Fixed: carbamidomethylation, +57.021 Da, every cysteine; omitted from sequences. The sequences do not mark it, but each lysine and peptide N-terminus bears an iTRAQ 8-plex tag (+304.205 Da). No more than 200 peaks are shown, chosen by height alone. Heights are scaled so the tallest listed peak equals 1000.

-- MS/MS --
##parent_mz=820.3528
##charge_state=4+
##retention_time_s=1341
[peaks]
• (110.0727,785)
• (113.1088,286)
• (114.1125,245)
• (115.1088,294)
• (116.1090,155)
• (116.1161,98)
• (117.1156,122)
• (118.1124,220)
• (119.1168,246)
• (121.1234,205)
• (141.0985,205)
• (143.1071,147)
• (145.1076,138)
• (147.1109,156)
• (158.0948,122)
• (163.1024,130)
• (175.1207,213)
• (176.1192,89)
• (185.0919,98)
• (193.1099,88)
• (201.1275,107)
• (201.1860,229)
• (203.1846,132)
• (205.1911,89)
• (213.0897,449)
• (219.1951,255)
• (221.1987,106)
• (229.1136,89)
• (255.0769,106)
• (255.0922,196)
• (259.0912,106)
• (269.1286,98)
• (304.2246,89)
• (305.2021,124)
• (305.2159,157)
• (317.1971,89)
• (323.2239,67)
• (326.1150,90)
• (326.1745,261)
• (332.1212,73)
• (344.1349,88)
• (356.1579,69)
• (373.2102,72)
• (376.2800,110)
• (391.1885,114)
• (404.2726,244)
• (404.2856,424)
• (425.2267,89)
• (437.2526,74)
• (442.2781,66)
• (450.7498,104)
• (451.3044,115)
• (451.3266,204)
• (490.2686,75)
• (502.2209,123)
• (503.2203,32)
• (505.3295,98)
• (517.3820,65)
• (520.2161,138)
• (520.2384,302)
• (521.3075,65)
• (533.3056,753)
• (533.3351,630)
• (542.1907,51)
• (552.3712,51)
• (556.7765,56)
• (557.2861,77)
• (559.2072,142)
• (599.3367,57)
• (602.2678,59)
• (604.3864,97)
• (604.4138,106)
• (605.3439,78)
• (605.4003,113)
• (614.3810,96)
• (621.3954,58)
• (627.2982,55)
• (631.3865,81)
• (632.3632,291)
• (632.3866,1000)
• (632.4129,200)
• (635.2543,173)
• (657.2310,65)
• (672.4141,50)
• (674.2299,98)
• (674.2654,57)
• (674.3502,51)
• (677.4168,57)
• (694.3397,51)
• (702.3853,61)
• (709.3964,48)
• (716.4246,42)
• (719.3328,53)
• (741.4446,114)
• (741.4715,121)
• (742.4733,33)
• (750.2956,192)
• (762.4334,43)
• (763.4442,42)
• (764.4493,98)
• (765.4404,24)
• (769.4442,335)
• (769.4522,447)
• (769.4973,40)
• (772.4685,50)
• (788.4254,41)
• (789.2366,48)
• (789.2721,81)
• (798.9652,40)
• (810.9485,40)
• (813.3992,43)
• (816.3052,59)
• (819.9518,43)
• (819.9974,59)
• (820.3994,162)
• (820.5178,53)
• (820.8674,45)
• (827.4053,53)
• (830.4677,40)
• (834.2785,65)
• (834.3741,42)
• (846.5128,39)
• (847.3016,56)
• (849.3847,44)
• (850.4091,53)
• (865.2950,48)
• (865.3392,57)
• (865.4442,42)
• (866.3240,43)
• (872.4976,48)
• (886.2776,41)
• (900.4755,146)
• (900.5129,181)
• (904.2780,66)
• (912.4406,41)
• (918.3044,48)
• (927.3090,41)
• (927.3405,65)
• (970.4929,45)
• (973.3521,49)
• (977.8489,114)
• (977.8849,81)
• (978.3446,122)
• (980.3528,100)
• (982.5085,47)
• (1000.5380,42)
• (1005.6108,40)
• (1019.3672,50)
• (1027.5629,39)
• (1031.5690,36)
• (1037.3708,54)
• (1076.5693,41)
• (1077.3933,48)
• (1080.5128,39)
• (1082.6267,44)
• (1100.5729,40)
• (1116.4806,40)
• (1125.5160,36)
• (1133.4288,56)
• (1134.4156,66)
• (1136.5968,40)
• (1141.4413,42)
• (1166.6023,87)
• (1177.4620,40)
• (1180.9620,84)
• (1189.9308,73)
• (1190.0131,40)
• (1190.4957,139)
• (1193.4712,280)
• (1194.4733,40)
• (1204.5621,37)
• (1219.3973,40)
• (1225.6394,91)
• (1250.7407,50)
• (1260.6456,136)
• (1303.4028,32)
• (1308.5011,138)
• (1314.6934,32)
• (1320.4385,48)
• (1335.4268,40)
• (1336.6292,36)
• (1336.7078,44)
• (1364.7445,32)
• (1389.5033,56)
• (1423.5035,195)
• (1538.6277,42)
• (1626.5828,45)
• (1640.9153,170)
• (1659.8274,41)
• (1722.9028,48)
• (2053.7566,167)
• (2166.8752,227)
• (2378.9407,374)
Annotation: 175.1207 y1, 391.1885 y3, 520.2384 y4, 635.2543 y5, 750.2956 y6, 980.3528 y8, 1193.4712 y10, 1308.5011 y11, 1423.5035 y12, 927.3405 y16 2+, 977.8489 y17 2+, 2053.7566 y18, 2166.8752 y19, 1141.4413 y20 2+, 2378.9407 y21, 404.2856 b1, 533.3351 b2, 632.3866 b3, 769.4522 b4, 900.4755 b5, 450.7498 b5 2+, 1225.6394 b8, 158.0948 y1-NH3, 502.2209 y4-H2O, 847.3016 y7-H2O, 1180.9620 y21-H2O 2+, 614.3810 b3-H2O, 490.2686 b6-H2O 2+, 1722.9028 b13-H2O, 376.2800 a1, 505.3295 a2, 604.3864 a3, 872.4976 a5, 326.1745 int(PDL), 110.0727 imm. H, 305.2159 whole tag, 113.1088 reporter, 114.1125 reporter, 115.1088 reporter, 116.1090 reporter, 116.1161 reporter, 117.1156 reporter, 118.1124 reporter, 119.1168 reporter, 503.2203 y4-H2O 13C, 978.3446 y17 2+ 13C, 1194.4733 y10 13C
ID: VEVHMPDLVTGEEN(deam)DDGRDDDDESER
Posterior probability: 90%
PTMs: deamidation on N14; Formula: C124[13C]7H204N37[15N]O58S; Monoisotopic mass: 3277.4108 Da; Mass error: -8.7 ppm; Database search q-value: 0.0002

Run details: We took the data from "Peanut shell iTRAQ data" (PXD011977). Derived from Arachis hypogaea. The sample: run type: fraction series; material: shell; extract: high-pH reversed-phase peptide fraction; itraq channels: mixed treatment conditions. Digest: trypsin. Source instrument: TripleTOF 5600.